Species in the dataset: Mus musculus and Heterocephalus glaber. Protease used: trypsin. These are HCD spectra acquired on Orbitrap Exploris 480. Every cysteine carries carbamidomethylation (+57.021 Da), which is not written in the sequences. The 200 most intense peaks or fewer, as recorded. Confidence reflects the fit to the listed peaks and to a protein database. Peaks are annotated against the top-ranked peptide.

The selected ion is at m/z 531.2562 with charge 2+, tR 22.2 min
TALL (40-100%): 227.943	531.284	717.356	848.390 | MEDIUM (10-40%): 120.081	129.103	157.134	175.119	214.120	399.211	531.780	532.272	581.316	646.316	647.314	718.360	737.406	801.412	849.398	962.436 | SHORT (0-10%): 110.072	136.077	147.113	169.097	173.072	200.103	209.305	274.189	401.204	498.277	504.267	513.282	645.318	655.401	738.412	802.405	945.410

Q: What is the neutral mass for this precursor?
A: 1060.498 Da, from (m/z − 1.00728) × 2.

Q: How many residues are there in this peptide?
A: It contains 9 residues.

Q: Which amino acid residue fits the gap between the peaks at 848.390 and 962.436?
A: Gap 114.046: asparagine (N), residue mass 114.043.

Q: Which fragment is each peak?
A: y1 +R at 175.12 | y5 at 646.32 | y6 +A at 717.36 | y7 +M at 848.39 | y8 +N at 962.44 | b2 +VN at 214.12 | y4-H2O at 513.28 | y8-NH3 at 945.41 | y5 13C at 647.31 | y6 13C at 718.36 | y7 13C at 849.40

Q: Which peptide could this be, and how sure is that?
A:
#1 VNMADEVQR [99%]

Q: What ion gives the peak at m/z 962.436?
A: Assignment for m/z 962.436: y8, i.e. the last 8 residues (NMADEVQR), charge 1+.